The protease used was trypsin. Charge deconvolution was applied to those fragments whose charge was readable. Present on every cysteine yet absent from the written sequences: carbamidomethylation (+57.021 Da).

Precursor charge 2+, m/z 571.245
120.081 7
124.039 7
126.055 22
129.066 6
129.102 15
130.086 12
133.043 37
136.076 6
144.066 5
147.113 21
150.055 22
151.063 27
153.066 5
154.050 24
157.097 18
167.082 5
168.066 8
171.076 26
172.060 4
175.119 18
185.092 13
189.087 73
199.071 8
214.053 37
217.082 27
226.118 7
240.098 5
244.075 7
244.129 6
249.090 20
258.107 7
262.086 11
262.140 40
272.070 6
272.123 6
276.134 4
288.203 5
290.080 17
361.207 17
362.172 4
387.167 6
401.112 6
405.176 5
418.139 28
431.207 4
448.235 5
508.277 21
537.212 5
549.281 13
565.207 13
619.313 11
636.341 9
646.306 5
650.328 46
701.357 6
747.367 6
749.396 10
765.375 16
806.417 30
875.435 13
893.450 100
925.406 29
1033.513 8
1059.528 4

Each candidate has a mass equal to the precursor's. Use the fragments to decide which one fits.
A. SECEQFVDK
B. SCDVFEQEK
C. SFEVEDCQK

SECEQFVDK, candidate A. Matches among the b and y ions: 8 for A, 1 for B and 1 for C.

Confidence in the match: near certain
Assigned peaks: imm. F at 120.081, y1-H2O at 129.102, y1-NH3 at 130.086, imm. C(cam) at 133.043, y1 at 147.113, a2 at 189.087, b2-H2O at 199.071, b2 at 217.082, y2-H2O at 244.129, y2 at 262.140, y3 at 361.207, int FVD at 362.172, int EQF-H2O at 387.167, int EQF at 405.176, int CEQ at 418.139, y4 at 508.277, int CEQF at 565.207, y5-NH3 at 619.313, y5 at 636.341, y6-H2O at 747.367, y6 at 765.375, y7 at 925.406